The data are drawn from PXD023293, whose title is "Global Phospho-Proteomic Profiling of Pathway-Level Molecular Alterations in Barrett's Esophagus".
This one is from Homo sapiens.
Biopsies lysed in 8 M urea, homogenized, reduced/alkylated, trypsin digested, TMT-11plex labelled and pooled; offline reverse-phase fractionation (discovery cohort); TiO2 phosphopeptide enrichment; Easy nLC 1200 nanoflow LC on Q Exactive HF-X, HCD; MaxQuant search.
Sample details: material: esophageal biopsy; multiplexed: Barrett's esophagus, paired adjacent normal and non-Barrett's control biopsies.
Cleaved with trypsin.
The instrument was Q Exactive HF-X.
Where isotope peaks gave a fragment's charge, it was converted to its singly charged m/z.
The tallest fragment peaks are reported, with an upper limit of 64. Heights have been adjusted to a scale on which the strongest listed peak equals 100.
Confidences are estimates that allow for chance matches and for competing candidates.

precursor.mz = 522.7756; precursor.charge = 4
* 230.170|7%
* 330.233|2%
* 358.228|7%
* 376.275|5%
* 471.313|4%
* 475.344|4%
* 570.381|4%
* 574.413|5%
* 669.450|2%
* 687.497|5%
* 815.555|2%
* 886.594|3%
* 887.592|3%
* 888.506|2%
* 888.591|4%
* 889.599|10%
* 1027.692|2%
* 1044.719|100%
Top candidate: [TMT6plex]-VLDANSC[Carbamidomethyl]QSELHEK[TMT6plex] - about even, 60%; [TMT6plex]-EAM[Oxidation]EHPYFYTVVK[TMT6plex] - less likely, 5%
Different peptides fit this precursor.
Measured neutral mass: 2087.073 Da
Assignments (best match): 376.275 y1; 230.170 whole tag